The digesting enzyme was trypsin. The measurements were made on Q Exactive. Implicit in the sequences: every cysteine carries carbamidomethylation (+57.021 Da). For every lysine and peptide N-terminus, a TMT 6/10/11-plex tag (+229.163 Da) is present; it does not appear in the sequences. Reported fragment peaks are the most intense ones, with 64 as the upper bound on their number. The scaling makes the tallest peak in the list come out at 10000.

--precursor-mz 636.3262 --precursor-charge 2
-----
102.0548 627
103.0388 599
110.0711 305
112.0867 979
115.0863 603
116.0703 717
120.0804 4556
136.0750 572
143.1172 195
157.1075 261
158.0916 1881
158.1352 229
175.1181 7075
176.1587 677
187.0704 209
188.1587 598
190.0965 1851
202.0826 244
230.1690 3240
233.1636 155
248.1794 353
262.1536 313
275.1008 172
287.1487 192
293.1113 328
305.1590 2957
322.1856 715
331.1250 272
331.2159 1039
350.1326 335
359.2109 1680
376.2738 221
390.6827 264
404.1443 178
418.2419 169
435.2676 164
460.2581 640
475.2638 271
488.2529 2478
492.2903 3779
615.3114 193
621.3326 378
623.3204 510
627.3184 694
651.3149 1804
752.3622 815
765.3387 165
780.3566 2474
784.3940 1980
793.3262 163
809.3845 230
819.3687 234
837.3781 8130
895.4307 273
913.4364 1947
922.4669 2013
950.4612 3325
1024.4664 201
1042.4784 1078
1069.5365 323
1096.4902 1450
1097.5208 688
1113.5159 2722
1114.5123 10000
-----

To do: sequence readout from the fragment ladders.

Precursor: m/z 636.3262; charge: 2+; neutral mass: 1270.638 Da.

Start at 19.018 (water plus a proton) and follow the y series from the C-terminus:
y1 175.1181: +156.1003 = R
y2 322.1856: +147.0675 = F
y3 435.2676: +113.0820 = L/I
y4 492.2903: +57.0227 = G
y5 621.3326: +129.0423 = E
y6 784.3940: +163.0614 = Y
y7 913.4364: +129.0424 = E
MH+ minus the last y ion: 358.21 = E with the terminal +229.16

b ions: N-terminus first, starting mass one proton (1.007):
b1 359.2109: +358.2036 = E with the terminal +229.16
b2 488.2529: +129.0420 = E
b3 651.3149: +163.0620 = Y
b4 780.3566: +129.0417 = E
b5 837.3781: +57.0215 = G
b6 950.4612: +113.0831 = L/I
b7 1097.5208: +147.0596 = F
Gap from the last b ion to MH+ - H2O: 156.11 = R

The peptide in the match is EEYEGIFR, at 1270.640 Da by calculation. Note that the steps do not separate L from I.

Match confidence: 99%
Fragment matches:
* 102.05 = imm E
* 112.09 = imm R-NH3
* 120.08 = imm F
* 136.08 = imm Y
* 157.11 = y1-H2O
* 158.09 = y1-NH3
* 175.12 = y1
* 187.07 = internal EG
* 230.17 = cleaved tag
* 275.10 = internal EY-H2O
* 293.11 = internal EY
* 305.16 = y2-NH3
* 322.19 = y2
* 331.22 = a1
* 350.13 = internal YEG
* 359.21 = b1
* 418.24 = y3-NH3
* 435.27 = y3
* 460.26 = a2
* 475.26 = y4-NH3
* 488.25 = b2
* 492.29 = y4
* 621.33 = y5
* 623.32 = a3
* 627.32 = precursor-H2O++
* 651.31 = b3
* 752.36 = a4
* 780.36 = b4
* 784.39 = y6
* 809.38 = a5
* 819.37 = b5-H2O
* 837.38 = b5
* 895.43 = y7-H2O
* 913.44 = y7
* 922.47 = a6
* 950.46 = b6
* 1069.54 = a7
* 1097.52 = b7